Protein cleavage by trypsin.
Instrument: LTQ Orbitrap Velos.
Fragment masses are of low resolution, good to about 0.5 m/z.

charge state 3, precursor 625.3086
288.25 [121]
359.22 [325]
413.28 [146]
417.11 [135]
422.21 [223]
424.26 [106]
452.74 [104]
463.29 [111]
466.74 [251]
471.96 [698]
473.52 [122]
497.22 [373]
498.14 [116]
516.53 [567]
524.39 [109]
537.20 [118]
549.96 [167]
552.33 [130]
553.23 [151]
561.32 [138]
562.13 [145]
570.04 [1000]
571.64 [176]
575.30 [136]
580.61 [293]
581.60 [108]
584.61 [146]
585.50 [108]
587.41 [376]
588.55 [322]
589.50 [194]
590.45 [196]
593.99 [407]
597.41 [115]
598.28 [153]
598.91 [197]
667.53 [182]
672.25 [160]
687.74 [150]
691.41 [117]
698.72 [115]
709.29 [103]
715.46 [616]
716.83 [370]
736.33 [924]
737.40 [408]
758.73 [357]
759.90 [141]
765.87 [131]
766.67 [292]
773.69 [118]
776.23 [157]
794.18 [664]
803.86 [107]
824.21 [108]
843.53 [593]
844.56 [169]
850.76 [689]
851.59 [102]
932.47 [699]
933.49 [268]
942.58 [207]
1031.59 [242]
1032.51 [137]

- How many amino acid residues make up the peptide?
  16 residues long.

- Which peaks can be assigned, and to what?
  288.25 (y2); 359.22 (y3); 587.41 (y5); 715.46 (y6); 843.53 (y7); 942.58 (y8); 471.96 (y8^2); 570.04 (y10^2); 736.33 (b6); 932.47 (b8); 466.74 (b8^2); 1031.59 (b9); 516.53 (b9^2); 580.61 (b10^2); 758.73 (b13^2); 794.18 (b14^2); 850.76 (b15^2); 737.40 (b6+i); 844.56 (y7+i); 933.49 (b8+i); 1032.51 (b9+i)

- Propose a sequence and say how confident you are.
  1. M[+15.9949]EC[+57.0215]GLEPVVQQDIAIR: firm, 99%